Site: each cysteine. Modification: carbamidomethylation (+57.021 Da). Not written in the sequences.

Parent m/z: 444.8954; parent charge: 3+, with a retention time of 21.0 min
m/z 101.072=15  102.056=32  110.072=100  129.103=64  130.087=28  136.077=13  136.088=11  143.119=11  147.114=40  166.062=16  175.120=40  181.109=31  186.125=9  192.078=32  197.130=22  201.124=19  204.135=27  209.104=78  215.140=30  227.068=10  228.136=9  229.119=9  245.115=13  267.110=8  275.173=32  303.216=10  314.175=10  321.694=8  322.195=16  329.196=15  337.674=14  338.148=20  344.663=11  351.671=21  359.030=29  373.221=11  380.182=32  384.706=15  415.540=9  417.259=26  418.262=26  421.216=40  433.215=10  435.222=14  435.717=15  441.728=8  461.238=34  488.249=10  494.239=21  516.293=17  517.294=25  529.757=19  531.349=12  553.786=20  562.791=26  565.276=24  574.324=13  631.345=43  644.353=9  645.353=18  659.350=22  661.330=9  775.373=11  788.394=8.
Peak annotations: 147.114 y1 | 204.135 y2 | 275.173 y3 | 461.238 y5 | 574.324 y6 | 631.345 y7 | 384.706 y8^2 | 441.728 y9^2 | 562.791 y11^2 | 421.216 y12^3 | 209.104 b2 | 338.148 b3 | 565.276 b5 | 351.671 b6^2 | 380.182 b7^2 | 529.757 b10^2 | 129.103 y1-H2O | 130.087 y1-NH3 | 186.125 y2-H2O | 553.786 y11-H2O^2 | 181.109 a2 | 228.136 internal IN | 267.110 internal HE | 494.239 internal HEIN | 102.056 immonium E | 110.072 immonium H
Peptide candidates: {"AHEINHGIGQ[Deamidated]AGK": "99%"}
Mass error: +4.6 ppm | Bonds covered: 11 of 12 | Protein match: Suprabasin (SBSN, Q6UWP8) | Observed mass: 1331.664 Da

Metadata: Species sampled: Homo sapiens. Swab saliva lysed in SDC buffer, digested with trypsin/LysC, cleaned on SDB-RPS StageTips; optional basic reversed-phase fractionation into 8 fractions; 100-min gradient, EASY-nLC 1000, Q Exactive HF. Fragmented by HCD.